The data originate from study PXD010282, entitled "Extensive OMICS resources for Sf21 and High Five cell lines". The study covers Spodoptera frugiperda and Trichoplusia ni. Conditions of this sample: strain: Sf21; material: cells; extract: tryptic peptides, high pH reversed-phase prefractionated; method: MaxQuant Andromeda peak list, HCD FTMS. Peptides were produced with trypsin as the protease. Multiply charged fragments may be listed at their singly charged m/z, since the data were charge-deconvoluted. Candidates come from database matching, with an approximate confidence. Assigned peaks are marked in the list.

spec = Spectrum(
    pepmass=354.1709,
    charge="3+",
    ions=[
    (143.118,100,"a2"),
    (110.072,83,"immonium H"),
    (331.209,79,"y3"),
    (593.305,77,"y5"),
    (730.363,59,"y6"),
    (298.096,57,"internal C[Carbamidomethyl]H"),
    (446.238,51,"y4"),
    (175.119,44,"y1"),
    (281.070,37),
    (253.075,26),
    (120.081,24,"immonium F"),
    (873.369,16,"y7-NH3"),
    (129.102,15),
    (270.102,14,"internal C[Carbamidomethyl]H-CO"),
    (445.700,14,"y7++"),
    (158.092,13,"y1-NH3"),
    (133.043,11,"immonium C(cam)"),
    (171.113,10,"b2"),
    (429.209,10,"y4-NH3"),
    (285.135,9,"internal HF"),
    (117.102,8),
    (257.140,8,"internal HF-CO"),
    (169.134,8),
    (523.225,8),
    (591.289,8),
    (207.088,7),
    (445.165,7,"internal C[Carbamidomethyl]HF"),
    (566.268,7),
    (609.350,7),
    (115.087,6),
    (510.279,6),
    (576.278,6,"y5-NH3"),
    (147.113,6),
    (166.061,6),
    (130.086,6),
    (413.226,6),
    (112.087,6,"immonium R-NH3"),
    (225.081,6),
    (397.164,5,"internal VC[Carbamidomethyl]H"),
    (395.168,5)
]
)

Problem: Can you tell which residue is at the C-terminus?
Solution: It is arginine (R).

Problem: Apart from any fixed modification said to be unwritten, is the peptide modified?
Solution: Yes, list carbamidomethylation on C3 and deamidation on N6.

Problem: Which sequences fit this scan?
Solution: AVC[Carbamidomethyl]HFN[Deamidated]GVR
Confidence: 99%

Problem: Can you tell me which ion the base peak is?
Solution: The signal at m/z 143.118 corresponds to a2, namely the first 2 residues (AV), charge 1+, minus CO.

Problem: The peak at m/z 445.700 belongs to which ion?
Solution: It is y7++ at m/z 445.700: the last 7 residues (CHFNGVR), charge 2+.

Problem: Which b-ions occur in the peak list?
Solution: b2.

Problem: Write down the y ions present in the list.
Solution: y1, y3, y4, y5, y6 and y7.